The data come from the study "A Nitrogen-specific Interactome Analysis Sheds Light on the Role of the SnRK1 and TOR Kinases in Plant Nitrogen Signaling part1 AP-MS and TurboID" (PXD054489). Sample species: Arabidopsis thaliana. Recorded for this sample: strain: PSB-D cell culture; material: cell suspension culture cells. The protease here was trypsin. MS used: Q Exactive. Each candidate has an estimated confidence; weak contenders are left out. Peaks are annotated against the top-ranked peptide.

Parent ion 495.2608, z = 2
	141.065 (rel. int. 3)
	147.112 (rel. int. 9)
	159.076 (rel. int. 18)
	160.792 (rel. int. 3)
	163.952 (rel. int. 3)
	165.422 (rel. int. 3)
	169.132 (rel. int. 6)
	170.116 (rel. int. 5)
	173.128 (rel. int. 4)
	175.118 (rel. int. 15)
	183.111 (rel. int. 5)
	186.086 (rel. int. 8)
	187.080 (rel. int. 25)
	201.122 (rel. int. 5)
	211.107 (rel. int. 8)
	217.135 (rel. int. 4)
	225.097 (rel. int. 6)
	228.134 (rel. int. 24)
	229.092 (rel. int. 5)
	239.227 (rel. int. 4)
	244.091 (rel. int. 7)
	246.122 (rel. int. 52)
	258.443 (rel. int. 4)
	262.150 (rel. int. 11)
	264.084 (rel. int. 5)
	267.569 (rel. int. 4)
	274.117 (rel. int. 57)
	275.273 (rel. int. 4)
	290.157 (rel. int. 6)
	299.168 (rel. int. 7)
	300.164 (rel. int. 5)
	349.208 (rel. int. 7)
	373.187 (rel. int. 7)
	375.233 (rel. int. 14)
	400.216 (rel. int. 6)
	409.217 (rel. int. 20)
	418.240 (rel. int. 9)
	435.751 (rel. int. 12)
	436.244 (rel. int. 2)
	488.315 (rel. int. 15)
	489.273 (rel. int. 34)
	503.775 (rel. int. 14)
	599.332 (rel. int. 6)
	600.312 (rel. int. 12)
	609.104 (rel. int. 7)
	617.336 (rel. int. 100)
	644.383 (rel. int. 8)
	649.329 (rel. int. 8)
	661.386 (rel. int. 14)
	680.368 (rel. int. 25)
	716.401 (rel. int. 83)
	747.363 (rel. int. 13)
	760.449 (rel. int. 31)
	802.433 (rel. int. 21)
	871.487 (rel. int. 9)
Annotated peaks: {"175.118": "y1", "228.134": "VQ internal", "246.122": "a2", "274.117": "b2", "299.168": "VQA internal", "300.164": "y6-18(2+)", "373.187": "b3", "418.240": "y4", "489.273": "y5", "599.332": "y6-18", "600.312": "y6-17", "617.336": "y6", "716.401": "y7"}
Leading candidate: SWVQAAATR
ID confidence: 98%
Modifications: none
Monoisotopic mass: 988.5090 Da
Mass error: -2.0 ppm
Intensity explained: 51%
Bonds covered: 5 of 8
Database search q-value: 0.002